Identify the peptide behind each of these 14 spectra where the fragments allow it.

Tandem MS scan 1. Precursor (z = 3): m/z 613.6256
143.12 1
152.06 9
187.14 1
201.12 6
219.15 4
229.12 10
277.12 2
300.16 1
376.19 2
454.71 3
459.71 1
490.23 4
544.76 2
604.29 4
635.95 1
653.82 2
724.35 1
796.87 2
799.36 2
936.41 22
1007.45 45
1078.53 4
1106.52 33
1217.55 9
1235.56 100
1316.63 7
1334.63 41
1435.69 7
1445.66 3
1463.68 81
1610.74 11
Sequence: no reliable match

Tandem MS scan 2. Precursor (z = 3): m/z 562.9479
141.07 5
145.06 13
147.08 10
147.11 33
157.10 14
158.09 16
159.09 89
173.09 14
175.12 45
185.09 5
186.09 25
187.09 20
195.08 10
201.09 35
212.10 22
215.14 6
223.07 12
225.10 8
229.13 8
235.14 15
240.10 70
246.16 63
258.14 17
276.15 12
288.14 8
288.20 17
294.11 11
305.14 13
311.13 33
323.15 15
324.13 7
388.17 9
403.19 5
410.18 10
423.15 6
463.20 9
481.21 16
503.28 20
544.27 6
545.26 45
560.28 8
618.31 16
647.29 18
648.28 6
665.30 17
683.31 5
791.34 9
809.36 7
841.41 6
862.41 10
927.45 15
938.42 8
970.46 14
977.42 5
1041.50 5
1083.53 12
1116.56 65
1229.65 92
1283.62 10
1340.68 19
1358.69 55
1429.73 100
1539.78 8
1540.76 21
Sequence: EQAEINDRLN[Deamidated]NLEK
P(correct): 0.90
Other contenders: none
Mods: deamidation on N10; Theoretical neutral mass: 1685.8220 Da; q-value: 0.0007; Organism: Caenorhabditis elegans
Explained peaks:
y1 147.11
int AE-CO 173.09
int AE 201.09
b2-H2O 240.10
y2-H2O 258.14
y2 276.15
b3-H2O 311.13
y4 503.28
y5 618.31
y9 1116.56
y10 1229.65
y11-H2O 1340.68
y11 1358.69
y12 1429.73
y13-H2O 1539.78
y13-NH3 1540.76

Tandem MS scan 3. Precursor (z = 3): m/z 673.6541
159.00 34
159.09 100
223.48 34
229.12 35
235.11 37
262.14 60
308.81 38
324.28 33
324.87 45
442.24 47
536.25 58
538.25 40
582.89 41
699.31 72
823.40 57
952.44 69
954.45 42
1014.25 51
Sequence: unassigned

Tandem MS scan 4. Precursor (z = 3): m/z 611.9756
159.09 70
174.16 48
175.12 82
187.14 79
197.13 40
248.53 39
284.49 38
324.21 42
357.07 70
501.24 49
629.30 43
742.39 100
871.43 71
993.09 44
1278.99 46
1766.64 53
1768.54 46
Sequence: FSNNLATTIELQYYR via the M+1 peak
P(correct): 0.65
Other contenders: FSN[Deamidated]NLATTIELQYYR 0.15; FSNN[Deamidated]LATTIELQYYR 0.10
Organism: Caenorhabditis elegans
Explained peaks (first sequence):
y1 175.12
y3 501.24
y4 629.30
y5 742.39
y6 871.43

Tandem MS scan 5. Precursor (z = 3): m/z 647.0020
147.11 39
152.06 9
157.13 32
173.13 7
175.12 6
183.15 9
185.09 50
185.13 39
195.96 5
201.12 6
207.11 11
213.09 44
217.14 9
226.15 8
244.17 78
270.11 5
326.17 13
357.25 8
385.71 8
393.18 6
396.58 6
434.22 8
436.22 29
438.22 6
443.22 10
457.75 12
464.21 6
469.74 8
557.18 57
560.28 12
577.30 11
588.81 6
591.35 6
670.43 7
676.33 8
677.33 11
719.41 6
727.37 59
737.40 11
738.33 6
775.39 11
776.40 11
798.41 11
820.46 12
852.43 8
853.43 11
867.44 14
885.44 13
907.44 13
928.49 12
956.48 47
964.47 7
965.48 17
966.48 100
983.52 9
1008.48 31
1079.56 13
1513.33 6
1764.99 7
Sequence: AVRDIGDASAYTQYALPK
P(correct): 0.99
Other contenders: none
Mods: none; Theoretical neutral mass: 1937.9847 Da; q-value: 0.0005; Organism: Caenorhabditis elegans
Explained peaks:
y1 147.11
int AL-CO 157.13
int AL 185.13
y2-H2O 226.15
y2 244.17
y3 357.25
int YTQ 393.18
b9-H2O²⁺ 434.22
b9²⁺ 443.22
b10-H2O²⁺ 469.74
b11²⁺ 560.28
y5 591.35
y6 719.41
b7 727.37
b8 798.41
y7 820.46
b9-H2O 867.44
b9 885.44
a10 928.49
b10 956.48
y8-NH3 966.48
y8 983.52

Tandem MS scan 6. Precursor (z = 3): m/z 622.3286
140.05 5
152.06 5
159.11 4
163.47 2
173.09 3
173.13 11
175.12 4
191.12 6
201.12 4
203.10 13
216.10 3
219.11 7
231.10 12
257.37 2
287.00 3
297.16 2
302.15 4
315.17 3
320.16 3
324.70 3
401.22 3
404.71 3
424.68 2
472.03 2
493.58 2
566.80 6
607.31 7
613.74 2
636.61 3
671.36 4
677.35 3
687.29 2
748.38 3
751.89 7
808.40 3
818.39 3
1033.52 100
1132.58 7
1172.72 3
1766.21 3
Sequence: FATVQSVVPGAHGLYYR
P(correct): 0.90
Other contenders: none
Mods: none; Theoretical neutral mass: 1863.9632 Da; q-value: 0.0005; Organism: Caenorhabditis elegans
Explained peaks:
int AT 173.09
int TV-CO 173.13
y1 175.12
a2 191.12
int TV 201.12
int QS 216.10
b2 219.11
int VQS-H2O 297.16
b3-H2O 302.15
int VQS 315.17
b3 320.16
b4-H2O 401.22
y6²⁺ 404.71
y10²⁺ 566.80
y5 671.36
y6 808.40
y9 1033.52
y10 1132.58

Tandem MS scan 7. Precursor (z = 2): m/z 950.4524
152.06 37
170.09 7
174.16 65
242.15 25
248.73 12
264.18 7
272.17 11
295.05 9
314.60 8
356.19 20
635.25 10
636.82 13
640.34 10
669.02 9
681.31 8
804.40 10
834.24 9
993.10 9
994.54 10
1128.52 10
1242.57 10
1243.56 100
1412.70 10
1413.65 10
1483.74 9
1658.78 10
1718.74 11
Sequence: LQNMGIN[Deamidated]YDFSVSGTPR
P(correct): 0.60
Other contenders: LQNMGINYDFSVSGTPR via the M+1 peak 0.10
Explained peaks (first sequence):
b2 242.15
y2 272.17
b3 356.19
y10 1128.52
y11 1243.56
y13 1413.65
y15 1658.78

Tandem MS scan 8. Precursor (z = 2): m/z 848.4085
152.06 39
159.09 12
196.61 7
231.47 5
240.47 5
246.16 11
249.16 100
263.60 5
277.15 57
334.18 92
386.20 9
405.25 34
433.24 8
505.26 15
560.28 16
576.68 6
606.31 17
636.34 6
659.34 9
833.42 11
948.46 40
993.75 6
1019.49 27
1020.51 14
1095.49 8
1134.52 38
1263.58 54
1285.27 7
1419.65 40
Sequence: YLGVEDAN[Deamidated]NLTTEQK
P(correct): 0.75
Other contenders: YLGVEDANN[Deamidated]LTTEQK 0.20
Organism: Caenorhabditis elegans
Explained peaks (first sequence):
a2 249.16
b2 277.15
b3 334.18
y3-H2O 386.20
a4 405.25
b4 433.24
y4 505.26
y5 606.31
y7 833.42
y8 948.46
y9 1019.49
y10 1134.52
y11 1263.58
y13 1419.65

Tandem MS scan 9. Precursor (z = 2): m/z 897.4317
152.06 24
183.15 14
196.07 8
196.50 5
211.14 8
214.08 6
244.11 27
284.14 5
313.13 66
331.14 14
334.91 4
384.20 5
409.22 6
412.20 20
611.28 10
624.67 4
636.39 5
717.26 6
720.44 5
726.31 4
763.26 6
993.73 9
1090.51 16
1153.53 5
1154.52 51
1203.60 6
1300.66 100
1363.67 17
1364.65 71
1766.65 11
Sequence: GWSVPLPIM[Oxidation]AN[Deamidated]SDFSR
P(correct): 0.85
Other contenders: none
Mods: oxidation on M9 and deamidation on N11; Theoretical neutral mass: 1792.8454 Da; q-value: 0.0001; Organism: Caenorhabditis elegans
Explained peaks:
int PL-CO 183.15
int PL 211.14
b2 244.11
b3-H2O 313.13
b3 331.14
y3 409.22
b4-H2O 412.20
y5 611.28
y10-CH4SO 1090.51
y10 1154.52
y11-CH4SO 1203.60
y12 1364.65

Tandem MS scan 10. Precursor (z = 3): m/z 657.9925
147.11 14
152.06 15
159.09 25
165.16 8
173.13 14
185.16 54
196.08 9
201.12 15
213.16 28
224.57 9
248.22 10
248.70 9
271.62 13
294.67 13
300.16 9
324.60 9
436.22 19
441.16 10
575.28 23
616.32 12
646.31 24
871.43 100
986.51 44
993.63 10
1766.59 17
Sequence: VIIFDPDWNPQADNQAK via the M+1 peak
P(correct): 0.90
Other contenders: none
Mods: none; Theoretical neutral mass: 1969.9534 Da; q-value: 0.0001; Organism: Caenorhabditis elegans
Explained peaks:
y1 147.11
imm. W 159.09
a2 185.16
y2-NH3 201.12
b2 213.16
y8²⁺ 436.22
y5 575.28
y6 646.31
y8 871.43
b8 986.51

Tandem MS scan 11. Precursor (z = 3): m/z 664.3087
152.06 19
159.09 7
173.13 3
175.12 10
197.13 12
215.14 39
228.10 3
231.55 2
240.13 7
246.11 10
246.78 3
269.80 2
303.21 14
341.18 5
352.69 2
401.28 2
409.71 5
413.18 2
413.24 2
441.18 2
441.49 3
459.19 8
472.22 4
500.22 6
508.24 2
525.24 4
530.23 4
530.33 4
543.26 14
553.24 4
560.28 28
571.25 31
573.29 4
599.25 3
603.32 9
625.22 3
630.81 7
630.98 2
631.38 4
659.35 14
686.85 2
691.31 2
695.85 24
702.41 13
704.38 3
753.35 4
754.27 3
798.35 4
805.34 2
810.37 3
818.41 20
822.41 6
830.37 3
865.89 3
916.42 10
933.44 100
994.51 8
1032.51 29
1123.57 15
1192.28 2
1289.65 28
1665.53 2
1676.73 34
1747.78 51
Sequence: ELAGDDEHEYEATELIR via the M+1 peak
P(correct): 0.99
Other contenders: none
Mods: none; Theoretical neutral mass: 1988.8963 Da; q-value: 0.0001; Organism: Caenorhabditis elegans
Explained peaks:
y1 175.12
a2 215.14
y3 401.28
y4 530.33
y10²⁺ 630.81
y5 631.38
y6 702.41
y13²⁺ 810.37
y14-NH3²⁺ 830.37
y15-NH3²⁺ 865.89
y8 994.51
y9 1123.57
y14 1676.73
y15 1747.78

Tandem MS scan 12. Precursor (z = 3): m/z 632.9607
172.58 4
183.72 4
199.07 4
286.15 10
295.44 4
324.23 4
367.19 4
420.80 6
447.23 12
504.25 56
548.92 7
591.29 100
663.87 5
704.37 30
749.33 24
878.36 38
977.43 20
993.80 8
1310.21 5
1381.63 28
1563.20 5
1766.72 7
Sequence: VWLDPNEVSEISGANSR + an aluminium ion in place of three protons (+23.958 Da) (site open)
P(correct): 0.90
Other contenders: none
Organism: Caenorhabditis elegans
Explained peaks:
b2 286.15
y4 447.23
y5 504.25
y6 591.29
y7 704.37
b6 749.33
b7 878.36
b8 977.43

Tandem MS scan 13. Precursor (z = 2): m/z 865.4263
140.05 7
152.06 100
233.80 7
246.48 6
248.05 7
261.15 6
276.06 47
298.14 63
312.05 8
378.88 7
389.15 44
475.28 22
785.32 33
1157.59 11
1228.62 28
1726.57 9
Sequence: DC[Carbamidomethyl]LLALENYYTLNK
P(correct): 0.90
Other contenders: none
Mods: carbamidomethylation on C2; Theoretical neutral mass: 1728.8393 Da; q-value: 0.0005; Organism: Caenorhabditis elegans
Explained peaks:
y2 261.15
b2 276.06
b3 389.15
y4 475.28
y9 1157.59
y10 1228.62

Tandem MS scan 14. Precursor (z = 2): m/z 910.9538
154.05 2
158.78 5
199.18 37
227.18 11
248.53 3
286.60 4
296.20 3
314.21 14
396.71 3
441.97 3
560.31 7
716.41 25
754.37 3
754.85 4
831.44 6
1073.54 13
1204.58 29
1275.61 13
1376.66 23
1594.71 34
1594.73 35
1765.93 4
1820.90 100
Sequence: IISMTAMNQDGVRQEK
P(correct): 0.99
Other contenders: none
Mods: none; Theoretical neutral mass: 1819.8921 Da; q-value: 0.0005; Organism: Caenorhabditis elegans
Explained peaks:
a2 199.18
b2 227.18
b3-H2O 296.20
b3 314.21
y4 560.31
y6 716.41
y13²⁺ 754.37
y7 831.44
y9 1073.54
y10 1204.58
y11 1275.61
y12 1376.66
y14 1594.73
prec 1820.90

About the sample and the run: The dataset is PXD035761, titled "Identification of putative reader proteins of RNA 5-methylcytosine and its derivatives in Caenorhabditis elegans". The sample was taken from Caenorhabditis elegans. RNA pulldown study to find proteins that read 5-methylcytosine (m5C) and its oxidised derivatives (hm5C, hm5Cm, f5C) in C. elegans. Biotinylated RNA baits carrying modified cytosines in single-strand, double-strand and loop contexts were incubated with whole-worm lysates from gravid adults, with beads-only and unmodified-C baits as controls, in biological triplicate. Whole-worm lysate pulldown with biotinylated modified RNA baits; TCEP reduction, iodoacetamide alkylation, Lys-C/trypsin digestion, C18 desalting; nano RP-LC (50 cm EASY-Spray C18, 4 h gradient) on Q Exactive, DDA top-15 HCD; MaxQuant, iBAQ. Digestion: trypsin. Tandem mass spectra were obtained on Q Exactive. The peak lists were processed by MaxQuant, which moves fragments of known charge to their 1+ m/z.